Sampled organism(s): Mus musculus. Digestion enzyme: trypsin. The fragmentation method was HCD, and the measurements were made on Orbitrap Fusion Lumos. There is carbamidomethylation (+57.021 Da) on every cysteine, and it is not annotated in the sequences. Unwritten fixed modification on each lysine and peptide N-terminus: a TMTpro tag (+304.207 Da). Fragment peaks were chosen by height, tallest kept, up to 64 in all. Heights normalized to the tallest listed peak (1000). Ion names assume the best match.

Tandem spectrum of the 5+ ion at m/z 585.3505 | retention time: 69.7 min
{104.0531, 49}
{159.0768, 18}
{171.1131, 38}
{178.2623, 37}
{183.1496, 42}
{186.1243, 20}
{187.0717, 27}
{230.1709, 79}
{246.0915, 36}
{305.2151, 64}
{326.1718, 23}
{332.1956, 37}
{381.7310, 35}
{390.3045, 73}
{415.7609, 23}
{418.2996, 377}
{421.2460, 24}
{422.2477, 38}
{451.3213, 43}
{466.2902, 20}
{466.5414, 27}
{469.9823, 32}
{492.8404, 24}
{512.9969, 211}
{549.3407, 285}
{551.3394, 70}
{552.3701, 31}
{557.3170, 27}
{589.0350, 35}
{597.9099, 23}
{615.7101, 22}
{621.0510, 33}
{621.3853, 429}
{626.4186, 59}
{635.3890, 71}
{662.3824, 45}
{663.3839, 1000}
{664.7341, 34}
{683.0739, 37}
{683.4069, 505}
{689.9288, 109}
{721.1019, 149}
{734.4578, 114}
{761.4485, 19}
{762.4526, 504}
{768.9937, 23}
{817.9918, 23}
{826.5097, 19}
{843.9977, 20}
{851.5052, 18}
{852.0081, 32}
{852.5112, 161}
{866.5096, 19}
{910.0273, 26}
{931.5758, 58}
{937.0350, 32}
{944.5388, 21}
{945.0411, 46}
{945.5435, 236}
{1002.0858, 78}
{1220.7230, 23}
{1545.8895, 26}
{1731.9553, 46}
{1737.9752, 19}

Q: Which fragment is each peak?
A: 451.3213 (y1 +K), 552.3701 (y2 +T), 492.8404 (y3^2 +K), 597.9099 (y5^2 +PI), 626.4186 (y6^2 +G), 469.9823 (y7^3 +R), 768.9937 (y8^2 +E), 512.9969 (y8^3), 826.5097 (y9^2 +D), 551.3394 (y9^3), 589.0350 (y10^3 +I), 931.5758 (y11^2 +P), 621.3853 (y11^3), 683.4069 (y13^3 +GE), 721.1019 (y14^3 +I), 418.2996 (b1 +I), 549.3407 (b2 +M), 663.3839 (b3 +N), 762.4526 (b4 +V), 817.9918 (y9-NH3^2), 390.3045 (a1), 635.3890 (a3), 734.4578 (a4), 159.0768 (int. GE-CO), 171.1131 (int. IG), 187.0717 (int. GE), 246.0915 (int. MN), 326.1718 (int. PID), 104.0531 (imm M), 305.2151 (cleaved tag)

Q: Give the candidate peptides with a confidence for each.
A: IMNVIGEPIDERGPIKTK, probability 99%